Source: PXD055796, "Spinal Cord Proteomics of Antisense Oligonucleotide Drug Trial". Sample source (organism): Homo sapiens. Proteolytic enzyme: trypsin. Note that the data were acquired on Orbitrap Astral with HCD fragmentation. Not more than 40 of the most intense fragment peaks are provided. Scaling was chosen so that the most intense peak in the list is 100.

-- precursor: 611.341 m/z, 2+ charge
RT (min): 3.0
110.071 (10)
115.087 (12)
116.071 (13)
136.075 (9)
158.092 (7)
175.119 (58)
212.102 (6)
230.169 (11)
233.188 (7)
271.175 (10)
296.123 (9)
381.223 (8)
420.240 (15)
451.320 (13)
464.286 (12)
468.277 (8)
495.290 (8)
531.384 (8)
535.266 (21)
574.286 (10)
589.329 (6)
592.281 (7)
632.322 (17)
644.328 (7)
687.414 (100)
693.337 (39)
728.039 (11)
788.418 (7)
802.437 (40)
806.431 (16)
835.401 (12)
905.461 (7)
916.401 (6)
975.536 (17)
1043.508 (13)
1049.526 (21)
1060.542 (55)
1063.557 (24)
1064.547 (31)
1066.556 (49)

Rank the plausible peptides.
[TMTpro]-DDGTLQLR
Probability: 0.99
Not ruled out: -

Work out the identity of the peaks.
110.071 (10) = none
115.087 (12) = none
116.071 (13) = none
136.075 (9) = none
158.092 (7) = y1-NH3
175.119 (58) = y1
212.102 (6) = none
230.169 (11) = none
233.188 (7) = none
271.175 (10) = y2-NH3
296.123 (9) = none
381.223 (8) = none
420.240 (15) = b1
451.320 (13) = none
464.286 (12) = none
468.277 (8) = none
495.290 (8) = none
531.384 (8) = none
535.266 (21) = b2
574.286 (10) = none
589.329 (6) = none
592.281 (7) = b3
632.322 (17) = none
644.328 (7) = none
687.414 (100) = y6
693.337 (39) = b4
728.039 (11) = none
788.418 (7) = b5-H2O
802.437 (40) = y7
806.431 (16) = none
835.401 (12) = none
905.461 (7) = none
916.401 (6) = none
975.536 (17) = none
1043.508 (13) = none
1049.526 (21) = none
1060.542 (55) = none
1063.557 (24) = none
1064.547 (31) = none
1066.556 (49) = none